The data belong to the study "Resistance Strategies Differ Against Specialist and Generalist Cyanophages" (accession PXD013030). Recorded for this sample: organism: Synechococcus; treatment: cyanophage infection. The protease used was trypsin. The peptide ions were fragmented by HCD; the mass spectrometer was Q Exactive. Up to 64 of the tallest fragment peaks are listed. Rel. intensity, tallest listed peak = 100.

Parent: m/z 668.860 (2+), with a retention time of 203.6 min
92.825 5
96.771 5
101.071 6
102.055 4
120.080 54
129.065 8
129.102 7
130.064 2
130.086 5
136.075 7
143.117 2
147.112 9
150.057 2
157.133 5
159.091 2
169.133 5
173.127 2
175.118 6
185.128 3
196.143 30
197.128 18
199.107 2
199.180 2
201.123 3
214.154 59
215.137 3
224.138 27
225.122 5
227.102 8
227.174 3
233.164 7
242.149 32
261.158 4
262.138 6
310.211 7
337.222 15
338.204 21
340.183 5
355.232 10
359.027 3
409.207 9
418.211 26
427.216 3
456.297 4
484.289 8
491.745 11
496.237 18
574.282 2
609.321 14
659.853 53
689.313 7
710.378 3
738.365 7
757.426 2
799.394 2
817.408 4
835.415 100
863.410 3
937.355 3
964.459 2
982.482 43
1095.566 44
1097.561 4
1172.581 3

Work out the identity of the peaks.
147.11: y1, 262.14: y2, 409.21: y3, 496.24: y4, 609.32: y5, 738.37: y6, 835.42: y7, 418.21: y7 2+, 982.48: y8, 491.75: y8 2+, 1095.57: y9, 242.15: b2, 355.23: b3, 129.10: y1-H2O, 130.09: y1-NH3, 817.41: y7-H2O, 224.14: b2-H2O, 225.12: b2-NH3, 337.22: b3-H2O, 338.20: b3-NH3, 484.29: b4-H2O, 710.38: b6-H2O, 101.07: a1, 214.15: a2, 659.85: precursor-H2O 2+, 173.13: int IS-CO, 199.11: int PE-CO, 199.18: int II-CO, 201.12: int IS, 227.10: int PE, 227.17: int II, 233.16: int IF-CO, 261.16: int IF, 340.18: int PEI, 427.22: int PEIS, 574.28: int PEISF, 689.31: int PEISFD, 102.06: Imm-E, 120.08: Imm-F

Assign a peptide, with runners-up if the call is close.
- QIIFPEISFDK	confident, 99%

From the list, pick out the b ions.
b2 and b3.